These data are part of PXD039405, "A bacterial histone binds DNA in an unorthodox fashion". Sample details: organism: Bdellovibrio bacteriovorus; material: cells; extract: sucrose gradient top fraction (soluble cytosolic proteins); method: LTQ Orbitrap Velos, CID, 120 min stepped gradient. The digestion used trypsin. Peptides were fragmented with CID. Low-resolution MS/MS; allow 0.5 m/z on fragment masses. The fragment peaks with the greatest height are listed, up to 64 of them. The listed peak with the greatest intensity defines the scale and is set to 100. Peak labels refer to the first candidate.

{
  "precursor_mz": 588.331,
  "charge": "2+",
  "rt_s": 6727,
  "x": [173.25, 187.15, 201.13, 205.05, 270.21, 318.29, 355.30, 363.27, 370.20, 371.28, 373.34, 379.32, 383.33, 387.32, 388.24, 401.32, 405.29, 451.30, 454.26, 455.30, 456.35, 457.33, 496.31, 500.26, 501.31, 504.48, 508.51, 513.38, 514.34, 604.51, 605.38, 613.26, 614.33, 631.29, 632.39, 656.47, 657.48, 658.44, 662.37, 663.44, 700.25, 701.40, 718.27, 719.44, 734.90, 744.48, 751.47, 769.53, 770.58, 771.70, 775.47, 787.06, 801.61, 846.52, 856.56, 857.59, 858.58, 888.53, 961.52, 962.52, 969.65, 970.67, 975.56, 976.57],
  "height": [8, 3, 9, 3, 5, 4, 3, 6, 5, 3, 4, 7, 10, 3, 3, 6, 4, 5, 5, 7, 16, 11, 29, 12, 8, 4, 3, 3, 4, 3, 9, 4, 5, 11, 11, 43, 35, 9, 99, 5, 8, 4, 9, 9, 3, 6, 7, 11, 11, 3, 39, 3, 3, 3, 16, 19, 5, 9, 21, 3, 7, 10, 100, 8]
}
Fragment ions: y(3) (363.27), y(5) (605.38), y(6) (662.37), y(7) (775.47), y(8) (888.53), y(9) (975.56), b(2) (201.13), b(4) (401.32), b(5) (514.34), b(3)-H2O (270.21), b(4)-H2O (383.33), b(5)-H2O (496.31), a(2) (173.25), a(4) (373.34), y(6) isotope (663.44), y(9) isotope (976.57)
Rank 1: TVSLLGEITDK
How sure: 99%
Explained intensity: 47%
Bond coverage: 6 of 10
Protein: Protease SohB (B9G79_08230, A0A1Z3N7V7)
Position in protein: 221-231
Taxon: Bdellovibrio bacteriovorus
Observed mass: 1174.647 Da
Stretches of unproven order: T1-V2, E7-I8, T9-K11